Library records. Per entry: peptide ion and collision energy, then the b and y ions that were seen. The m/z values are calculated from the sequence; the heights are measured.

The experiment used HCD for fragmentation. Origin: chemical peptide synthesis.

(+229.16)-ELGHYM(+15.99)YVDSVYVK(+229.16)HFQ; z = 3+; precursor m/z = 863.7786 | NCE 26
147.0764  10 (y_1)
294.1448  15 (y_2)
359.2128  7 (b_1)
394.7345  21 (y_4^2)
415.2239  18 (b_5^2)
431.2037  73 (y_3)
444.2687  19 (y_5^2)
472.2969  12 (b_2)
488.7416  49 (b_6^2)
525.8004  48 (y_6^2)
529.3184  9 (b_3)
570.2733  78 (b_7^2)
575.3345  7 (y_7^2)
618.8505  79 (y_8^2)
619.8075  69 (b_8^2)
666.3773  34 (b_4)
676.3640  18 (y_9^2)
677.3210  91 (b_9^2)
720.8370  51 (b_10^2)
725.8983  7 (y_10^2)
770.3712  45 (b_11^2)
788.4617  67 (y_4)
807.4299  10 (y_11^2)
829.4406  21 (b_5)
851.9028  39 (b_12^2)
887.5300  54 (y_5)
901.4371  27 (b_13^2)
962.4792  13 (y_13^2)
1050.5934  100 (y_6)
1080.0660  78 (b_14^2)
1148.5955  21 (b_15^2)
1236.6938  30 (y_8)
1351.7208  39 (y_9)
1353.6346  19 (b_9)
1450.7892  16 (y_10)

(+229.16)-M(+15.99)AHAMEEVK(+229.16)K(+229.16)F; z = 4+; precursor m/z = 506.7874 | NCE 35
166.0863  4 (y_1)
293.1544  79 (b_3^2)
328.6730  34 (b_4^2)
377.2056  6 (b_1)
394.1933  4 (b_5^2)
440.8047  18 (y_3^2)
448.2427  15 (b_2)
458.7145  5 (b_6^2)
490.3389  28 (y_4^2)
501.2684  3 (b_9^3)
523.2358  6 (b_7^2)
523.3442  14 (y_2)
526.3022  5 (y_9^3)
549.9813  2 (y_10^3)
554.8602  49 (y_5^2)
585.3016  12 (b_3)
619.3815  98 (y_6^2)
656.3387  2 (b_4)
684.9017  100 (y_7^2)
720.4203  65 (y_8^2)

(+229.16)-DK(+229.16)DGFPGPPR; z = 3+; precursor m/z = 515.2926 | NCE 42
175.1190  33 (y_1)
262.1530  9 (y_5^2)
272.1717  8 (y_2)
345.1971  27 (b_1)
351.7312  7 (b_2^2)
369.2245  17 (y_3)
409.2446  100 (b_3^2)
426.2459  17 (y_4)
437.7554  49 (b_4^2)
511.2896  99 (b_5^2)
523.2987  52 (y_5)
559.8160  16 (b_6^2)
588.3267  98 (b_7^2)
600.3403  18 (y_9^2)
636.8531  2 (b_8^2)
670.3671  4 (y_6)
727.3886  48 (y_7)
817.4820  2 (b_3)
842.4155  4 (y_8)
874.5035  3 (b_4)
1021.5718  5 (b_5)

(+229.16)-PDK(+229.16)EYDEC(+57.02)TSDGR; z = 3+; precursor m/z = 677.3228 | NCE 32
175.1190  4 (y_1)
232.1404  69 (y_2)
347.1674  1 (y_3)
400.2575  5 (b_3^2)
442.2499  13 (b_2)
464.7788  11 (b_4^2)
535.2471  2 (y_5)
546.3105  4 (b_5^2)
603.8240  38 (b_6^2)
668.3453  11 (b_7^2)
695.2777  4 (y_6)
748.3606  5 (b_8^2)
794.8592  23 (y_11^2)
798.8845  6 (b_9^2)
824.3203  15 (y_7)
842.4005  5 (b_10^2)
899.9139  100 (b_11^2)
928.4247  11 (b_12^2)
939.3472  4 (y_8)
1102.4105  4 (y_9)

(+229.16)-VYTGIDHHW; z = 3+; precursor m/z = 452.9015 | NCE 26
205.0972  13 (y_1)
240.1111  4 (y_3^2)
297.6246  6 (y_4^2)
329.2386  25 (b_1)
342.1561  29 (y_2)
354.1666  7 (y_5^2)
382.6774  11 (y_6^2)
433.2012  6 (y_7^2)
479.2150  17 (y_3)
492.3019  48 (b_2)
593.3496  15 (b_3)
594.2419  51 (y_4)
650.3711  100 (b_4)
707.3260  13 (y_5)
763.4551  5 (b_5)
764.3475  26 (y_6)
865.3951  3 (y_7)
878.4821  15 (b_6)
1015.5410  14 (b_7)

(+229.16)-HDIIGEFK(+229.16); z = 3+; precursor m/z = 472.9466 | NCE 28
241.6317  20 (b_2^2)
262.1757  11 (y_2^2)
298.1737  32 (b_3^2)
326.6970  1 (y_3^2)
354.7157  17 (b_4^2)
367.2291  13 (b_1)
376.2757  50 (y_1)
383.2265  18 (b_5^2)
411.7498  5 (y_5^2)
447.7478  23 (b_6^2)
482.2561  47 (b_2)
521.2820  2 (b_7^2)
523.3442  61 (y_2)
595.3401  97 (b_3)
652.3867  15 (y_3)
708.4242  15 (b_4)
709.4082  100 (y_4)
765.4457  6 (b_5)
822.4922  9 (y_5)
894.4882  7 (b_6)

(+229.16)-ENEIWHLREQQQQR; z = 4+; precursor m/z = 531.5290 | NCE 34
175.1190  8 (y_1)
303.1775  3 (y_2)
359.2128  5 (b_1)
408.2182  27 (y_9^3)
431.2361  3 (y_3)
470.2446  13 (y_10^3)
473.2557  24 (b_2)
486.7521  9 (y_7^2)
507.9393  3 (y_11^3)
519.7639  3 (b_6^2)
522.2739  3 (b_10^3)
543.2941  53 (y_8^2)
559.2947  3 (y_4)
564.9600  2 (b_11^3)
576.3060  1 (b_7^2)
602.2983  79 (b_3)
607.6462  1 (b_12^3)
611.8236  100 (y_9^2)
704.8633  81 (y_10^2)
715.3824  27 (b_4)
761.4053  4 (y_11^2)
816.3959  2 (y_6)
901.4617  4 (b_5)

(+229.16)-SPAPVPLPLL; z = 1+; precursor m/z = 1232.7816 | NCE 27
317.2022  8 (b_1)
342.2387  13 (y_3)
485.2921  18 (b_3)
552.3755  21 (y_5)
582.3448  3 (b_4)
681.4133  100 (b_5)
748.4968  15 (y_7)
778.4661  3 (b_6)
891.5501  65 (b_7)
916.5866  34 (y_9)
988.6029  2 (b_8)
1101.6869  17 (b_9)

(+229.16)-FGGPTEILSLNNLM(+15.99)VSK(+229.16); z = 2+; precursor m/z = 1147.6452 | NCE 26
376.2757  50 (y_1)
377.2386  50 (b_1)
434.2601  25 (b_2)
463.3078  100 (y_2)
491.2816  25 (b_3)
562.3762  50 (y_3)
709.4116  25 (y_4)
818.4246  75 (b_6)
931.5087  75 (b_7)
1044.5928  75 (b_8)
1050.5815  50 (y_7)
1131.6248  25 (b_9)
1244.7089  25 (b_10)
1250.6976  50 (y_9)
1363.7816  25 (y_10)

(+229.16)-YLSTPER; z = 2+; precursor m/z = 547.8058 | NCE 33
175.1190  100 (y_1)
393.2336  25 (b_1)
401.2143  8 (y_3)
502.2620  4 (y_4)
506.3176  16 (b_2)
589.2940  10 (y_5)
593.3496  15 (b_3)
694.3973  30 (b_4)
702.3781  13 (y_6)
920.4927  19 (b_6)